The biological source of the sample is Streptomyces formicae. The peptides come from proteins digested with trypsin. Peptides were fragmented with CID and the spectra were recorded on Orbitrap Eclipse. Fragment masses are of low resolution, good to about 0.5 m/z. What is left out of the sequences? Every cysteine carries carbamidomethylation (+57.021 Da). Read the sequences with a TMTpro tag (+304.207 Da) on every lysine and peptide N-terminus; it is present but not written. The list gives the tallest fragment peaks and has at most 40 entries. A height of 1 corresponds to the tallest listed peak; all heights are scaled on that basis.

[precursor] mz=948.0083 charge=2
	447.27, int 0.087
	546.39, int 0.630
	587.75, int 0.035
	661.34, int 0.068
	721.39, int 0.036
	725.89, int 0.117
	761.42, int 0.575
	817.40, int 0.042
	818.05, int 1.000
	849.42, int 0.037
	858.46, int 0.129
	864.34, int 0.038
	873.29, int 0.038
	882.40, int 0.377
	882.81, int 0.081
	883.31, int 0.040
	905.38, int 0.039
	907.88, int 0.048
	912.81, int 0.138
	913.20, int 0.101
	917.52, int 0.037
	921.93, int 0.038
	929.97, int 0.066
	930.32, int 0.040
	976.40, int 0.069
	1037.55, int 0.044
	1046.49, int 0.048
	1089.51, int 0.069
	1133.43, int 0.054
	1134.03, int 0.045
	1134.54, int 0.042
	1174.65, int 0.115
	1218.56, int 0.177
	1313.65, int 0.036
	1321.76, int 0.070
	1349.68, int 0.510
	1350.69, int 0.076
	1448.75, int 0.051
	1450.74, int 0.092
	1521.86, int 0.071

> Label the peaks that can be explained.
721.39 → y6
849.42 → y8
1037.55 → y10
1349.68 → y14
1448.75 → y15
447.27 → b2
546.39 → b3
858.46 → b7
1046.49 → b9
1174.65 → b11
1321.76 → b12
1450.74 → b13
1521.86 → b14
917.52 → a8
1350.69 → y14 isotope

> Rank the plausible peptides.
1. AAVPSGASTGAFEAIEL - 99%

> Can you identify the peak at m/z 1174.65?
The peak at m/z 1174.65 is assigned to b11, which represents the first 11 residues (AAVPSGASTGA), charge 1+.